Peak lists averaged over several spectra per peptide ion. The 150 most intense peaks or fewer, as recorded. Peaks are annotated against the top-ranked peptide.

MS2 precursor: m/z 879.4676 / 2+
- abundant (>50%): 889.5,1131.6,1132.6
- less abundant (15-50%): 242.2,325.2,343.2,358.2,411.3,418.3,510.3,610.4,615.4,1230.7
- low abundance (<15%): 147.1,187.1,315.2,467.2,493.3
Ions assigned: {"1131.6": "y11", "889.5": "y9", "1132.6": "y11 M+1", "418.3": "y4", "610.4": "b7-NH3", "325.2": "b4-H2O", "1230.7": "y12", "343.2": "b4", "510.3": "b6-H2O", "242.2": "b3", "147.1": "y1", "187.1": "y2-NH3", "315.2": "a4"}
Interpretation: AVATANVLESSTPVVDGK (0.90)
Modifications: none | Intensity explained: 80% | Residues whose order the peaks leave open: A1-A3, A5-N6, L8-E9, S10-V14, V15-G17

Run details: The sample was sourced from Zea mays. Fragmentation type: HCD. The fragment scans are low resolution (about ±0.5 m/z).